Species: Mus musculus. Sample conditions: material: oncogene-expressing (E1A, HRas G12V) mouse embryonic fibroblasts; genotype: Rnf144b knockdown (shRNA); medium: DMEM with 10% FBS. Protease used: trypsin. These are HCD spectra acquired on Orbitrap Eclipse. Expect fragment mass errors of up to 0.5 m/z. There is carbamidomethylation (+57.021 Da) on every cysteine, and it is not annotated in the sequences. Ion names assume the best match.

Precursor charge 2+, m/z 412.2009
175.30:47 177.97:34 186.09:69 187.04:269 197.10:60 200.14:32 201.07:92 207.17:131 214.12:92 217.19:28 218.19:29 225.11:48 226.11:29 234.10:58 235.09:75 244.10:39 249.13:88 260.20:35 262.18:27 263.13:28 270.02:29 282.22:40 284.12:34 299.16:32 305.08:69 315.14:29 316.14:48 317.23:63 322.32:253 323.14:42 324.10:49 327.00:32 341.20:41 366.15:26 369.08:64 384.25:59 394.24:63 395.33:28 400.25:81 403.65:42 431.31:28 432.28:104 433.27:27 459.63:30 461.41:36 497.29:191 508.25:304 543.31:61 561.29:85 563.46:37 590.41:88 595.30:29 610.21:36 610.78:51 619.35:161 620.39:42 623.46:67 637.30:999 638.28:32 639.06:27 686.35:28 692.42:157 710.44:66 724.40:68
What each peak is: y5 637.30 | y4 508.25 | b2 187.04 | y2 322.32 | y5-H2O 619.35 | b3 316.14 | y5 13C 638.28
Hits:
1) SVEGEFR	95%
Calculated mass: 822.3872 Da | Matched intensity: 40% | Bonds covered: 3 of 6 | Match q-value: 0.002 | From protein: 28S rRNA (uridine-N(3))-methyltransferase (Spout1, Q3UHX9) | Location: 125-131